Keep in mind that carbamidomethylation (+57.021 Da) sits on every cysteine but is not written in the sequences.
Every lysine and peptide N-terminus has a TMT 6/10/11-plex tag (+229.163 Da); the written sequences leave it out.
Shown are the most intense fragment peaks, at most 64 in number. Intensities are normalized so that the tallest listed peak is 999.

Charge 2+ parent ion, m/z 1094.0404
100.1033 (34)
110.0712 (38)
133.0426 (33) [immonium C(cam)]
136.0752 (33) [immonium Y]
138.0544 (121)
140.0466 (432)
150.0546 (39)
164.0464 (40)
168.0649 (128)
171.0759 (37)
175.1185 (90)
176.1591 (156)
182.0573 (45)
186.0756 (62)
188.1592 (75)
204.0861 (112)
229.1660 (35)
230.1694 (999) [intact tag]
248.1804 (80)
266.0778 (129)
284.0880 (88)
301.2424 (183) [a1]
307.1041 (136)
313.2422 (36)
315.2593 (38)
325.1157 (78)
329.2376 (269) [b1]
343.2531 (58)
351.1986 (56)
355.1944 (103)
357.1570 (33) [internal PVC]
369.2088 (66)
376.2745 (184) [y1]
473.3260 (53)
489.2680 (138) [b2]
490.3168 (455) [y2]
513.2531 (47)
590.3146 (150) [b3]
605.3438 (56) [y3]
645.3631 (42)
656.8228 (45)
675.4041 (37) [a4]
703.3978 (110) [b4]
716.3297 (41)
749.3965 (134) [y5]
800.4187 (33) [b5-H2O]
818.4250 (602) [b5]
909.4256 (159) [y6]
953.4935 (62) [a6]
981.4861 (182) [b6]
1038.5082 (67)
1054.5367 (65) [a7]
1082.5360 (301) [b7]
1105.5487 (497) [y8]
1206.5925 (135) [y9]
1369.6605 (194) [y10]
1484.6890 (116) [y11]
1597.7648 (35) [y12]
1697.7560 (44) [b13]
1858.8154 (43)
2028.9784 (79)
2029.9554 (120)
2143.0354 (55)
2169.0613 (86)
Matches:
1. VCTLDYTPVCGSDNK (99%)
Calculated mass: 2186.0753 Da
Source protein: Kazal-like domain-containing protein (NEMVEDRAFT_v1g113651, A7SCV8)
Protein positions: 66-80
Protein's organism: Nematostella vectensis
Precursor neutral mass: 2186.066 Da
Order not shown by the fragments: P8-V9, G11-S12

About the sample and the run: Sample organism: Nematostella vectensis. The sample: material: decellularized mesoglea (extracellular matrix). Digest: trypsin. For these measurements the instrument was Q Exactive.